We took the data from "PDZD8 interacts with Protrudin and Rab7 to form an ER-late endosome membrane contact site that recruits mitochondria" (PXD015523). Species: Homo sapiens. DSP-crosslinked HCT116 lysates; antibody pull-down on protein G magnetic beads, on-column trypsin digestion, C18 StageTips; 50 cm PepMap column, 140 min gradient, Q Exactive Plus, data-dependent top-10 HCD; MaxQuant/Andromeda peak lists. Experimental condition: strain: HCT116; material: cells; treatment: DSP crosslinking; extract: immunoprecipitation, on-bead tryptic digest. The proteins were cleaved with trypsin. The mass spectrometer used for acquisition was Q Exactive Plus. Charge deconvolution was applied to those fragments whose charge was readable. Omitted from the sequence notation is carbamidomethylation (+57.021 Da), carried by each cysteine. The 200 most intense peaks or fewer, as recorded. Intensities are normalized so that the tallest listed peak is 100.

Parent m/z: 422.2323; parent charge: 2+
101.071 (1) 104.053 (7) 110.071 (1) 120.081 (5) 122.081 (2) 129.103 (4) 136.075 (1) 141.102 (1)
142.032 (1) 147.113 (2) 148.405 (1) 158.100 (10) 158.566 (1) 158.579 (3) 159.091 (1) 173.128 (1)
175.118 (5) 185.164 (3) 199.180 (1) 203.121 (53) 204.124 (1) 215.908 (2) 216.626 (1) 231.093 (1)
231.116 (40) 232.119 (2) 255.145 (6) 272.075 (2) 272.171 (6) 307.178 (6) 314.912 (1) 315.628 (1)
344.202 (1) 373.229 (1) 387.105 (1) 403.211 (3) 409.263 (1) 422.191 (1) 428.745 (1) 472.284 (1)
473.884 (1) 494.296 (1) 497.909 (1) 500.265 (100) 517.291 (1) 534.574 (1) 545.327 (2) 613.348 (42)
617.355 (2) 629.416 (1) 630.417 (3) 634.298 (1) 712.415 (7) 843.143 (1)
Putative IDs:
1. MVLPMPR (0.99)
Mods: none
Precursor mass error: -0.7 ppm
Intensity explained: 81%
Bond coverage: 6 of 6
Protein: Threonylcarbamoyladenosine tRNA methylthiotransferase (CDKAL1, Q5VV42)
Residues: 545-551
Species: Homo sapiens
Neutral mass: 842.450 Da
Matched peaks:
500.265 → y(4)
203.121 → a(2)
613.348 → y(5)
231.116 → b(2)
712.415 → y(6)
104.053 → immonium M
272.171 → y(2)
255.145 → y(2)-NH3
307.178 → y(5)^2+
175.118 → y(1)
403.211 → y(3)
232.119 → b(2) isotope
204.124 → a(2) isotope
344.202 → b(3)